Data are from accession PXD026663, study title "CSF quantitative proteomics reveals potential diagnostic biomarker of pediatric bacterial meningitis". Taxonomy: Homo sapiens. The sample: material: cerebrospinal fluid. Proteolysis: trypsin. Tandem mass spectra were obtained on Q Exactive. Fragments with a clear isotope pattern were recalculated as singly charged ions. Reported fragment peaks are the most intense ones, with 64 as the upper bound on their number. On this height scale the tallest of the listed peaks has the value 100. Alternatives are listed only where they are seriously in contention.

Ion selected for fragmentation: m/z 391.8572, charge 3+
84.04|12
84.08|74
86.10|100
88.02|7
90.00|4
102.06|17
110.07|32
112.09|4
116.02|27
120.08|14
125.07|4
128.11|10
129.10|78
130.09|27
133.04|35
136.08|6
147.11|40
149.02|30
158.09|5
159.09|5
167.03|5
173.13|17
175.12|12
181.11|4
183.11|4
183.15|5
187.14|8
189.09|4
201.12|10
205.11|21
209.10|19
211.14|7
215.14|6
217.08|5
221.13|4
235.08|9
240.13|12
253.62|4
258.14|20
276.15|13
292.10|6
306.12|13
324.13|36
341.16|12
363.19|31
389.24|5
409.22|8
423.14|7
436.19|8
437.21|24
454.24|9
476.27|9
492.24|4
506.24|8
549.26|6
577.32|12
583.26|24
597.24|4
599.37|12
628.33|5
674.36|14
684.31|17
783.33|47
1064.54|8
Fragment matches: 84.04 immonium E-H2O; 84.08 immonium K-NH3; 86.10 immonium L/I; 102.06 immonium E; 110.07 immonium H; 129.10 y(1)-H2O; 130.09 y(1)-NH3; 133.04 immonium C(cam); 147.11 y(1); 181.11 a(2); 209.10 b(2); 258.14 y(2)-H2O; 276.15 y(2); 306.12 b(3)-H2O; 324.13 b(3); 363.19 y(3); 409.22 a(4); 437.21 b(4); 476.27 y(4); 577.32 y(5); 597.24 b(5)
Proposed sequence: HADIC(cam)TLSEK (0.99)
Modifications: carbamidomethylation on C5 | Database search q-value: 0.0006 | From protein: Albumin (ALB, P02768) | Position in protein: 534-543 | Organism: Homo sapiens | Order not fixed by the main ion series: H1-A2